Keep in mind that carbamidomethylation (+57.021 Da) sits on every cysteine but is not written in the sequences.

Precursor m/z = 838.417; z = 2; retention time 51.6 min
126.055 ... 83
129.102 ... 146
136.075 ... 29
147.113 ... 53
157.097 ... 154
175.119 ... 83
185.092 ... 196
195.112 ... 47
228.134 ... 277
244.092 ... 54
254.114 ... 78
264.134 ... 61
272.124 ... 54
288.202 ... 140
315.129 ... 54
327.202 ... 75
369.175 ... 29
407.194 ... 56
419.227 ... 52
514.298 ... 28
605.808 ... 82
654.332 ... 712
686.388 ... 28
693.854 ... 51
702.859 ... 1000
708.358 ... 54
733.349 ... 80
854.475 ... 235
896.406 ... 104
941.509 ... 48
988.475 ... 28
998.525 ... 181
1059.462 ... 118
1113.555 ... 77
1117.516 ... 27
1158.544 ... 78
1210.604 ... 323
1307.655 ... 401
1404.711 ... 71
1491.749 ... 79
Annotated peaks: y1 175.119, y2 288.202, y4 514.298, y6 686.388, y8 854.475, y9 941.509, y10 998.525, y11 1113.555, y12 1210.604, y12 2+ 605.808, y13 1307.655, y13 2+ 654.332, y14 1404.711, y14 2+ 702.859, y15 1491.749, b2 185.092, b3 272.124, b4 369.175, y8-NH3 2+ 419.227, y14-H2O 2+ 693.854, b3-H2O 254.114, a2 157.097, int(PP) 195.112, int(PPPD) 407.194
Top hit: SPSPPPDGSPAATPEIR (99%)
Modified residues: none | Elemental formula: C72H114N20O26 | Monoisotopic mass: 1674.8213 Da | Protein match: Myc box-dependent-interacting protein 1 (Bin1, O08539) | Protein positions: 296-312 | Observed mass: 1674.819 Da

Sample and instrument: Origin (species): Mus musculus. Sample conditions: material: whole brain; genotype: wild type (Grb2 fl/fl control). Digestion protease: trypsin. Instrument: Q Exactive Plus (fragmentation by HCD).